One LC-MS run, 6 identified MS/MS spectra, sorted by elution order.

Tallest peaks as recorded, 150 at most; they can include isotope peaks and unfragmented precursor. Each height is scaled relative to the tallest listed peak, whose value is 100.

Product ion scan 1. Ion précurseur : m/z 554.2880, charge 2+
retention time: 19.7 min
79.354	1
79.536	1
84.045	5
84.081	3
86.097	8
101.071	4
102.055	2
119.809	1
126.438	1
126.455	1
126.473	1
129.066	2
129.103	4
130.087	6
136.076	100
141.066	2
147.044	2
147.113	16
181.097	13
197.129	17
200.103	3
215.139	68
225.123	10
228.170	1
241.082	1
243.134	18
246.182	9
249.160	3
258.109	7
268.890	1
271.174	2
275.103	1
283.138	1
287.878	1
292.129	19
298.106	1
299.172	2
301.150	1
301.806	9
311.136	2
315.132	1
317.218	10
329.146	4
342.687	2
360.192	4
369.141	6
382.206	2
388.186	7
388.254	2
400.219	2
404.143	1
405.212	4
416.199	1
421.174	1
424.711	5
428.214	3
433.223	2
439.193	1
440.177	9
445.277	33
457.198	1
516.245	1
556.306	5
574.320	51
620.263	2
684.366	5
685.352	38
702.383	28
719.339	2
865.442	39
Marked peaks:
ion	m/z
y1 +K	147.113
y2 +V	246.182
y3 +A	317.218
y4 +A	388.254
y5 +G	445.277
y6 +E	574.320
y7 +Q	702.383
y8 +Y	865.442
y8 2+	433.223
b2 +EL	243.134
y1-H2O	129.103
y1-NH3	130.087
y2-H2O	228.170
y6-H2O	556.306
y7-H2O	684.366
y7-NH3	685.352
y7-H2O 2+	342.687
y8-NH3 2+	424.711
b2-H2O	225.123
b3-H2O	388.186
b4-H2O	516.245
a1	102.055
a2	215.139
internal GA	129.066
internal GAA	200.103
internal QE	258.109
internal YQ	292.129
internal GAAV	299.172
internal QEG	315.132
internal EGAA	329.146
internal LYQ	405.212
internal YQE	421.174
immonium E-H2O	84.045
immonium K-NH3	84.081
immonium L/I	86.097
immonium Q	101.071
immonium Y	136.076
Assignment: ELYQEGAAVK
Probability: 99%
Elemental formula: C49H78N12O17; Mass error: +0.6 ppm; Source protein: 5-oxoprolinase (SMACR_03136, A0A8S8ZXX1); Protein positions: 915-924

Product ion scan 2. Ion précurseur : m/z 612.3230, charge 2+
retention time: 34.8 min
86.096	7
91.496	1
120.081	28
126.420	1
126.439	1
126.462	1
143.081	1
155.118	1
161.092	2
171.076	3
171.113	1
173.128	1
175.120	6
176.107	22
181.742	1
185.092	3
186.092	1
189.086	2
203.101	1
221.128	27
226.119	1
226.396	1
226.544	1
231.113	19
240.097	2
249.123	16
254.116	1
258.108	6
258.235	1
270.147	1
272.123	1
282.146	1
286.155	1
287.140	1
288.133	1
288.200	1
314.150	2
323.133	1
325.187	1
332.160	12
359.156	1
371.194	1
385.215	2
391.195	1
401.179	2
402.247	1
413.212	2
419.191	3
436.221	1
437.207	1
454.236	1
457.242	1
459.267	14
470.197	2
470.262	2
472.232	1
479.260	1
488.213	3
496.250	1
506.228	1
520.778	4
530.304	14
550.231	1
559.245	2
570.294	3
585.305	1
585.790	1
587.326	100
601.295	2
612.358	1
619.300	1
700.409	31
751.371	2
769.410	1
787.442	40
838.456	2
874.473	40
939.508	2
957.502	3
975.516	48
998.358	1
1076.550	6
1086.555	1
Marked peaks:
ion	m/z
y1 +R	175.120
y2 +L	288.200
y3 +N	402.247
y4 +G	459.267
y5 +A	530.304
y6 +G	587.326
y7 +I	700.409
y8 +S	787.442
y9 +S	874.473
y10 +T	975.516
b2 +FT	249.123
b4 +TS	437.207
y3-NH3	385.215
y6-NH3	570.294
y10-H2O	957.502
y10-H2O 2+	479.260
b2-H2O	231.113
b3-H2O	332.160
b4-H2O	419.191
b5-H2O	506.228
a2	221.128
internal TS-CO	161.092
internal TS-H2O	171.076
internal IG	171.113
internal TT-H2O	185.092
internal TS	189.086
internal TT	203.101
immonium L/I	86.096
immonium F	120.081
Assignment: FTTSSIGAGNLR
Probability: 99%
Elemental formula: C52H86N16O18; Mass error: +0.7 ppm; Source protein: CDC24 protein (SMACR_07448, A0A8S8ZQF7); Protein positions: 947-958

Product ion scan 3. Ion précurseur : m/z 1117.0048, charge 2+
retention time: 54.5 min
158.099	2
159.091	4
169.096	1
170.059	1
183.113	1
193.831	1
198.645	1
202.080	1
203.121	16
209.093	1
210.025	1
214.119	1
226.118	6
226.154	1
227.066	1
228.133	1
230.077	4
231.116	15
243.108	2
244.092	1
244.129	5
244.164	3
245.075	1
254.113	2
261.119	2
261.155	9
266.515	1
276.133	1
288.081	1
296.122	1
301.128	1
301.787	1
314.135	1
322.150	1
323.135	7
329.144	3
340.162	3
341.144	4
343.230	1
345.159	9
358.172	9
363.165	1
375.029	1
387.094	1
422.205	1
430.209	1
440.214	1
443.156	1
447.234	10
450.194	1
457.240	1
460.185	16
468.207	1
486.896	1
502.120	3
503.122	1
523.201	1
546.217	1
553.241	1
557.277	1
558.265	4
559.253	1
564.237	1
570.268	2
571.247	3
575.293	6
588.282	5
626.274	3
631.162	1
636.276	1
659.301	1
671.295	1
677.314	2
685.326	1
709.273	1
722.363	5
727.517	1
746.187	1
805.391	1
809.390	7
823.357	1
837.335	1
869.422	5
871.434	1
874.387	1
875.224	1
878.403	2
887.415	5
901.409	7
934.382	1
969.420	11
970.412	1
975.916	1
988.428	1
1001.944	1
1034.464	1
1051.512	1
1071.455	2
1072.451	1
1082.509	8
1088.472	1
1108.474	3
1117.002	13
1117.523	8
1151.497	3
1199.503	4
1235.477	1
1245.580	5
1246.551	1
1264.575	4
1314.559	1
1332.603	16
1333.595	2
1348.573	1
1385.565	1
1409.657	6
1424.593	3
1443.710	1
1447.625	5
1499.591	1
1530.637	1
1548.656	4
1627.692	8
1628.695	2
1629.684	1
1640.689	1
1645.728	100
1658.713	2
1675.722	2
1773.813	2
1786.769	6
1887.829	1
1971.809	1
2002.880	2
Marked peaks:
ion	m/z
y2 +NK	261.155
y3 +W	447.234
y4 +Q	575.293
y5 +F	722.363
y6 +S	809.390
y7 +C[+57.0215]	969.420
y8 +L	1082.509
y9 +Y	1245.580
y10 +S	1332.603
y11 +D	1447.625
y12 +T	1548.656
y13 +P	1645.728
y13 2+	823.357
y14 +K	1773.813
y14 2+	887.415
y16 +ND	2002.880
y16 2+	1001.944
b2 +MV	231.116
b3 +N	345.159
b4 +D	460.185
b5 +K	588.282
b6 +P	685.326
b8 +TD	901.409
b9 +S	988.428
b10 +Y	1151.497
b11 +L	1264.575
b12 +C[+57.0215]	1424.593
b14 +SF	1658.713
b15 +Q	1786.769
y2-NH3	244.129
y3-NH3	430.209
y4-NH3	558.265
y13-H2O	1627.692
y14-H2O 2+	878.403
b4-NH3	443.156
b5-H2O	570.268
b5-NH3	571.247
b14-H2O	1640.689
a2	203.121
parent-NH3 2+	1108.474
parent 2+	1117.002
internal ND-CO	202.080
internal VN	214.119
internal KP	226.154
internal ND	230.077
internal FQ	276.133
internal PTD-H2O	296.122
internal WN	301.128
internal PTD	314.135
internal VND	329.144
internal NDK	358.172
internal SFQ	363.165
internal VNDK	457.240
internal PTDSYL	677.314
immonium W	159.091
y10 M+1	1333.595
y13-H2O M+1	1628.695
y13-H2O M+2	1629.684
Assignment: MVNDKPTDSYLC[+57.0215]SFQWNK
Probability: 99%
Elemental formula: C98H145N25O31S2; Mass error: -1.3 ppm; Source protein: V-type proton ATPase subunit C (SMACR_08457, A0A8S8ZI23); Protein positions: 93-110

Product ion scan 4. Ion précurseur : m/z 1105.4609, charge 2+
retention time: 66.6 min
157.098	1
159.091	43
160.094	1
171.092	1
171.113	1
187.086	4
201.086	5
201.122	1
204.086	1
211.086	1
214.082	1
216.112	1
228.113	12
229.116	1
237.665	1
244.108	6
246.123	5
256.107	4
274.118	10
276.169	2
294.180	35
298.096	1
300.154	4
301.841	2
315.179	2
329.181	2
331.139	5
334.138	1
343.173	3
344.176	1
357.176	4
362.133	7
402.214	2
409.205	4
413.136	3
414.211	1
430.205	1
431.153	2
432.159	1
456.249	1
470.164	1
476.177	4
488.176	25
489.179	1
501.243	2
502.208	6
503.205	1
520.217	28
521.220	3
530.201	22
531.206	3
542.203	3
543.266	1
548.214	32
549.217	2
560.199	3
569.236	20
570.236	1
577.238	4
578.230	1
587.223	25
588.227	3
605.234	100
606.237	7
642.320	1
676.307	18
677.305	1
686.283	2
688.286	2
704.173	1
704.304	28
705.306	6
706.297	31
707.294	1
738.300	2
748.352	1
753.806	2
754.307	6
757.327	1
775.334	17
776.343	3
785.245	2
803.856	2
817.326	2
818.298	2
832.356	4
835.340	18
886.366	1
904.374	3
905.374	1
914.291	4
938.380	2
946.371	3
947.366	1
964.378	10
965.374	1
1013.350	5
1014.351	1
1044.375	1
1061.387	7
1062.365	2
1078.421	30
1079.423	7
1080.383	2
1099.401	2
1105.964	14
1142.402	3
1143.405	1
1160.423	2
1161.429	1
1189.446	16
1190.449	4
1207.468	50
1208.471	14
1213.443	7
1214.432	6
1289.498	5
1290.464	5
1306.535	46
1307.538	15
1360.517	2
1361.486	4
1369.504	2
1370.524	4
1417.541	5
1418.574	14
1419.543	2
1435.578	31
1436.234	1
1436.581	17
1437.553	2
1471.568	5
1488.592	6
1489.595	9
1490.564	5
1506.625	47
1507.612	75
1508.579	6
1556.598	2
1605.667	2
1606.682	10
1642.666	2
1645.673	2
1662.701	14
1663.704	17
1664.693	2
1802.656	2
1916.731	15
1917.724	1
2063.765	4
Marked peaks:
ion	m/z
y2 +FK	294.180
y3 +D	409.205
y4 +C[+57.0215]	569.236
y5 +H	706.297
y6 +E	835.340
y7 +E	964.378
y8 +N	1078.421
y9 +E	1207.468
y10 +V	1306.535
y11 +E	1435.578
y12 +A	1506.625
y12 2+	753.806
y13 +V	1605.667
y14 +G	1662.701
b3 +[-17.0265]-QYS	362.133
b4 +W	548.214
b5 +G	605.234
b6 +V	704.304
b7 +A	775.334
b8 +E	904.374
b16	1916.731
b17 +F	2063.765
y2-H2O	276.169
y5-H2O	688.286
y6-H2O	817.326
y6-NH3	818.298
y7-H2O	946.371
y8-NH3	1061.387
y9-H2O	1189.446
y10-NH3	1289.498
y11-H2O	1417.541
y12-H2O	1488.592
y12-NH3	1489.595
y14-NH3	1645.673
b4-H2O	530.201
b5-H2O	587.223
b6-H2O	686.283
b7-H2O	757.327
b8-H2O	886.366
a3	334.138
a4	520.217
a5	577.238
a6	676.307
internal GV	157.098
internal VA	171.113
internal AE	201.086
internal EV-CO	201.122
internal WG-CO	216.112
internal EV	229.116
internal WG	244.108
internal SW-CO	246.123
internal SW-H2O	256.107
internal SW	274.118
internal HC[+57.0215]	298.096
internal VAE	300.154
internal SWG	331.139
internal WGV	343.173
internal GVAE	357.176
internal WGVA	414.211
internal SWGV	430.205
immonium W	159.091
immonium W M+1	160.094
internal WGV M+1	344.176
a4 M+1	521.220
b4-H2O M+1	531.206
b4 M+1	549.217
y4 M+1	570.236
b5-H2O M+1	588.227
b5 M+1	606.237
a6 M+1	677.305
b6 M+1	705.306
b7 M+1	776.343
b8 M+1	905.374
y7-H2O M+1	947.366
y7 M+1	965.374
y8 M+1	1079.423
y9-H2O M+1	1190.449
y9 M+1	1208.471
y10 M+1	1307.538
y11 M+1	1436.581
y14 M+1	1663.704
b16 M+1	1917.724
Assignment: [-17.0265]-QYSWGVAEVENEEHC[+57.0215]DFK
Probability: 99%
Elemental formula: C97H132N24O34S; Mass error: +0.6 ppm; Source protein: Septin-type G domain-containing protein (SMACR_02641, A0A8S9A615); Protein positions: 251-268

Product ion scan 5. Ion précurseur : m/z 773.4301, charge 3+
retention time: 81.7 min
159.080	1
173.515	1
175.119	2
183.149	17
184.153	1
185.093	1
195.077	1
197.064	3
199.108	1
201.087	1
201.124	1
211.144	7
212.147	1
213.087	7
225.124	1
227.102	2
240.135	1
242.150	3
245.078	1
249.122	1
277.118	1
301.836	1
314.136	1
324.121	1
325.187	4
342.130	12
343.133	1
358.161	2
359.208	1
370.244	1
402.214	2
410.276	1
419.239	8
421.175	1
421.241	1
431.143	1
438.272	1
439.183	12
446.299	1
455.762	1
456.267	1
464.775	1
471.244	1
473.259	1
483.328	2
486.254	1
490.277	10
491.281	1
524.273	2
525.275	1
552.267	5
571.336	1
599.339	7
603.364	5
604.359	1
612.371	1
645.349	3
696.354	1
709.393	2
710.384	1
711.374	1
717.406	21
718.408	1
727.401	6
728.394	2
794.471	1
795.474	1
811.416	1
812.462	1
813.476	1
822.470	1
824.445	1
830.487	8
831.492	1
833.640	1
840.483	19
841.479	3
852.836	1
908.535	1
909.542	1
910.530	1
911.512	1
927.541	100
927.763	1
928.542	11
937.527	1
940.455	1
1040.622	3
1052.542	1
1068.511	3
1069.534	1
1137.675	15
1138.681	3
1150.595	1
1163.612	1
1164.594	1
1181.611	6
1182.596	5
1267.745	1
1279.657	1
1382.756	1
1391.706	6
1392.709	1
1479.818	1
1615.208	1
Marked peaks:
ion	m/z
y1 +R	175.119
y3 +PF	419.239
y4 +A	490.277
y5 +L	603.364
y6 +N	717.406
y6 2+	359.208
y7 +L	830.487
y8 +P	927.541
y9 +I	1040.622
y10 +P	1137.675
b2 +IQ	242.150
b3 +K	370.244
b4 +I	483.328
b5 +E	612.371
b6 +D	727.401
b7 +I	840.483
b8 +P	937.527
b10 +DE	1181.611
y3-NH3	402.214
y8-NH3 2+	455.762
b2-NH3	225.124
b6-H2O	709.393
b7-H2O	822.470
a8	909.542
internal IP-CO	183.149
internal PD-CO	185.093
internal EP-CO	199.108
internal IP	211.144
internal PD	213.087
internal EP	227.102
internal ED	245.078
internal PDE-H2O	324.121
internal PLN	325.187
internal PDE	342.130
internal IED	358.161
internal IPLN	438.272
internal PDEP	439.183
internal IEDI	471.244
internal KIED	486.254
internal PDEPI	552.267
internal IP-CO M+1	184.153
internal IP M+1	212.147
internal PDE M+1	343.133
y4 M+1	491.281
y6 M+1	718.408
y7 M+1	831.492
b7 M+1	841.479
y8 M+1	928.542
y10 M+1	1138.681
Assignment: IQKIEDIPDEPIPLNLAPFR
Probability: 99%
Elemental formula: C107H172N26O31; Mass error: +0.1 ppm; Source protein: Glycylpeptide N-tetradecanoyltransferase (SMACR_07452, A0A8S8ZCQ8); Protein positions: 185-204

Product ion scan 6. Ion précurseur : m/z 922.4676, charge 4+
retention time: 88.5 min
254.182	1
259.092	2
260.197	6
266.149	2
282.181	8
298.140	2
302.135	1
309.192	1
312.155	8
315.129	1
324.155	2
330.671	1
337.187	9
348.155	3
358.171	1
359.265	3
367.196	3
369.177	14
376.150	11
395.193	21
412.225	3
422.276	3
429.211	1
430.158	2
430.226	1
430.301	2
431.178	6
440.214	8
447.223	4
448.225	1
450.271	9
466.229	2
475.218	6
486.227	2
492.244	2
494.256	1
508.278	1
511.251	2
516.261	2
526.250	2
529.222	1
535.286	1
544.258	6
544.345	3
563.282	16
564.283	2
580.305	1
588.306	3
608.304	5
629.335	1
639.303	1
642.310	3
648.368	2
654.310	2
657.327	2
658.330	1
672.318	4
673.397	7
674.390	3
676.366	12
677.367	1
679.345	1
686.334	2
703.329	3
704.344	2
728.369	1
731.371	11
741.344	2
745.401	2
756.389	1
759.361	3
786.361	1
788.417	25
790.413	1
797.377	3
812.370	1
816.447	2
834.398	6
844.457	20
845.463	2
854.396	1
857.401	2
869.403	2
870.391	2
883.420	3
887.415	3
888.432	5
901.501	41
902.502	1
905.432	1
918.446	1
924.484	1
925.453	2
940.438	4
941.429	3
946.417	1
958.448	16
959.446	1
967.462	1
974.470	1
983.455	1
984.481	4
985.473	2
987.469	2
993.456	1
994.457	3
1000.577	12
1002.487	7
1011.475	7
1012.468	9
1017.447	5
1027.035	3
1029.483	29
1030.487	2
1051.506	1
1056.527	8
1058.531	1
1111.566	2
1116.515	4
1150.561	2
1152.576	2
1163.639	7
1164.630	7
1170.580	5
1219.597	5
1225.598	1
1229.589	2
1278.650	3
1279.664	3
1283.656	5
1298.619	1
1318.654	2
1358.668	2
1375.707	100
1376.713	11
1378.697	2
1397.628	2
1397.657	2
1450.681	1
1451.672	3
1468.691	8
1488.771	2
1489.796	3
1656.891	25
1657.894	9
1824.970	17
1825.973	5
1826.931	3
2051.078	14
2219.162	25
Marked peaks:
ion	m/z
y2 +LK	260.197
y3 +V	359.265
y4 +A	430.301
y5 +N	544.345
y6 +E	673.397
y7 +D	788.417
y8 +L	901.501
y9 +V	1000.577
y10 +Y	1163.639
y11 +D	1278.650
y12 +P	1375.707
y13 +L	1488.771
y15 +PA	1656.891
y17 +PA	1824.970
y19 +PE	2051.078
y21 +PA	2219.162
b3 +TAE	302.135
b4 +E	431.178
b5 +I	544.258
b6 +Q	672.318
b7 +S	759.361
b8 +Q	887.415
b9 +A	958.448
b10 +A	1029.483
b12 +PV	1225.598
b14 +DG	1397.657
b15 +A	1468.691
y12-NH3	1358.668
y12-H2O 2+	679.345
b5-H2O	526.250
b6-H2O	654.310
b7-H2O	741.344
b8-H2O	869.403
b8-NH3	870.391
b9-H2O	940.438
b9-NH3	941.429
b10-H2O	1011.475
b10-NH3	1012.468
b15-H2O	1450.681
b15-NH3	1451.672
internal EE	259.092
internal PAP	266.149
internal PAL	282.181
internal APE	298.140
internal PVD	312.155
internal ENA	315.129
internal PEP	324.155
internal APAP	337.187
internal SQAA	358.171
internal PVDG	369.177
internal PDY	376.150
internal PAPE	395.193
internal DENA	430.158
internal PVDGA	440.214
internal PAPAL	450.271
internal PDYV	475.218
internal PAPEP	492.244
internal PAPEPA	563.282
internal PDYVL	588.306
internal PALPDY	657.327
internal PDYVLD	703.329
internal PAPEPA M+1	564.283
internal PALPDY M+1	658.330
y8 M+1	902.502
b9 M+1	959.446
b10 M+1	1030.487
y11 M+1	1279.664
y12 M+1	1376.713
y15 M+1	1657.894
y17 M+1	1825.973
Assignment: TAEEIQSQAAPVDGAPAPEPAPALPDYVLDENAVLK
Probability: 99%
Elemental formula: C163H256N40O57; Mass error: +1.4 ppm; Source protein: Pathogen-related protein (SMACR_04517, A0A8S8ZL41); Protein positions: 2-37

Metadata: Taxonomy: Sordaria macrospora. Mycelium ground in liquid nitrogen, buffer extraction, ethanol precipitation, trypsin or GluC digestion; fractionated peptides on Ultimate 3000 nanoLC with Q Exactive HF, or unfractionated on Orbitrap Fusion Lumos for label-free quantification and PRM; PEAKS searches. Sample details: strain: R19027 (wild type); genotype: wild type; genome: PRJNA391581; material: mycelium; time: 7 days; medium: BMM liquid medium; method: trypsin digestion, pH 8. The protease used was trypsin.